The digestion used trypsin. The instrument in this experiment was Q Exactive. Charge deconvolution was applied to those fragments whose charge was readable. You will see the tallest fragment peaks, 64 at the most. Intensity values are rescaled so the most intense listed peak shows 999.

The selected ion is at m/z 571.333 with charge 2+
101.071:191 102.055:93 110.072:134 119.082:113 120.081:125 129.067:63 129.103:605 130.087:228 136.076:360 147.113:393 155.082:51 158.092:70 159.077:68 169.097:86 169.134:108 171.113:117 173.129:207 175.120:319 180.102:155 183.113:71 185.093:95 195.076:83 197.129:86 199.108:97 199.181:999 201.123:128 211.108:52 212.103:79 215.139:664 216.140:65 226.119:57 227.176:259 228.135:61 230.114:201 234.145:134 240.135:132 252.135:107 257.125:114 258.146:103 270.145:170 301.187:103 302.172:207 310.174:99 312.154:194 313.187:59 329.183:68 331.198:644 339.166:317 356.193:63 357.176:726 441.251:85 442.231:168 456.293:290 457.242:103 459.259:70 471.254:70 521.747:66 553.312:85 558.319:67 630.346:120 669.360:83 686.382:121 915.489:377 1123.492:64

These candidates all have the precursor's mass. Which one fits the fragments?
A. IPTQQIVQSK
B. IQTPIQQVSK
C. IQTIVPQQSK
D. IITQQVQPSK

The answer is IITQQVQPSK, option D.

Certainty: very strong, 99%
Interpreted peaks: 101.071: Imm-Q, 129.103: y1-H2O, 130.087: y1-NH3, 147.113: y1, 199.181: a2, 227.176: b2, 234.145: y2, 313.187: y3-H2O, 331.198: y3, 356.193: int(QQV), 441.251: y4-H2O, 442.231: y4-NH3, 457.242: int(TQQV), 459.259: y4, 471.254: int(ITQQ), 558.319: y5, 669.360: y6-NH3, 686.382: y6, 915.489: y8